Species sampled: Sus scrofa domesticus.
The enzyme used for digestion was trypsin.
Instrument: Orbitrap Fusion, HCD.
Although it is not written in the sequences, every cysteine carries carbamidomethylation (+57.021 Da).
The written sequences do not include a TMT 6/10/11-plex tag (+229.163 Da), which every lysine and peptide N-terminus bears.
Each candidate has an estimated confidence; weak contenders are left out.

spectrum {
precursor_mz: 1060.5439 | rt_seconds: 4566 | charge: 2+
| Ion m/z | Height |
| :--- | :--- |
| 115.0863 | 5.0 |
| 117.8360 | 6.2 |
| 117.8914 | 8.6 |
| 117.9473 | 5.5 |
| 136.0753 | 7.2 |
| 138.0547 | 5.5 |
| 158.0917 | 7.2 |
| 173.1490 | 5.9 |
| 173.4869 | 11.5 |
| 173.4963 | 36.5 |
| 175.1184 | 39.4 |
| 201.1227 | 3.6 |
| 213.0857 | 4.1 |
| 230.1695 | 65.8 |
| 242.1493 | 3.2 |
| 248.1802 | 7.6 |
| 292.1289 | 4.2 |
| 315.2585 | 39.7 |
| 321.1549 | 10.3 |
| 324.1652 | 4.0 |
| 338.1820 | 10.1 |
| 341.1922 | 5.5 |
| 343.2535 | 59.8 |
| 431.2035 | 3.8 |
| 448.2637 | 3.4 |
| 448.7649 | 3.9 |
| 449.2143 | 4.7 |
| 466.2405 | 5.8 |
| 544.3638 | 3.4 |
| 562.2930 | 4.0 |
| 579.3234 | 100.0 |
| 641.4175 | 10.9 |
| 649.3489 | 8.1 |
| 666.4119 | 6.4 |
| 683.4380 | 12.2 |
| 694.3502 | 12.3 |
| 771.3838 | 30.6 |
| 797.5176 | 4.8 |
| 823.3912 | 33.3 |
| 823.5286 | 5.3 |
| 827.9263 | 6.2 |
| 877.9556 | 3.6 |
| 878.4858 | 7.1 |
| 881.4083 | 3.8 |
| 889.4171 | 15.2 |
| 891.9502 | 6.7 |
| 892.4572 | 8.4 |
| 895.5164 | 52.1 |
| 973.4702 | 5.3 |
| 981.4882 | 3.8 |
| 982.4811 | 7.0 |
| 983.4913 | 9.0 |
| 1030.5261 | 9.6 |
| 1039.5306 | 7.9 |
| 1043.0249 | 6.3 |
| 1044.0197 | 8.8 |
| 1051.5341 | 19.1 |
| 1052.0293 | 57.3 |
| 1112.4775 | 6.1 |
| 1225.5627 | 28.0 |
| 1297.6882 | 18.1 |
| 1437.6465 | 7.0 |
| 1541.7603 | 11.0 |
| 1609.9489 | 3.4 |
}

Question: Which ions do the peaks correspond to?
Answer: 175.1184 (y1), 338.1820 (y2), 466.2405 (y3), 579.3234 (y4), 694.3502 (y5), 823.3912 (y6), 1112.4775 (y9), 1225.5627 (y10), 1437.6465 (y12), 889.4171 (y15^2), 343.2535 (b1), 683.4380 (b4), 895.5164 (b6), 1297.6882 (b10), 649.3489 (b10^2), 1541.7603 (b12), 771.3838 (b12^2), 827.9263 (b13^2), 891.9502 (b14^2), 158.0917 (y1-NH3), 321.1549 (y2-NH3), 449.2143 (y3-NH3), 562.2930 (y4-NH3), 666.4119 (b4-NH3), 878.4858 (b6-NH3), 315.2585 (a1), 1051.5341 (parent-H2O^2), 1052.0293 (parent-NH3^2), 201.1227 (int. IS), 213.0857 (int. PD), 242.1493 (int. IQ), 292.1289 (int. QY), 341.1922 (int. PSR), 136.0753 (immonium Y), 230.1695 (whole tag), 892.4572 (b14^2 M+1)

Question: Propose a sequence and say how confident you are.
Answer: IPSRPDISSDEDIQYR, probability 0.99

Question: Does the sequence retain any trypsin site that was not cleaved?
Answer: Zero missed sites.

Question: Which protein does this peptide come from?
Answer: Trifunctional enzyme subunit alpha, mitochondrial (HADHA, Q29554), residues 661 to 676 (other genes whose proteins hold it: 17).

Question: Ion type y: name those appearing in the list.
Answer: y1, y2, y3, y4, y5, y6, y9, y10, y12 and y15.

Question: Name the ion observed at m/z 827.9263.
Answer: The ion observed at m/z 827.9263 is b13^2. It represents the first 13 residues (IPSRPDISSDEDI), charge 2+.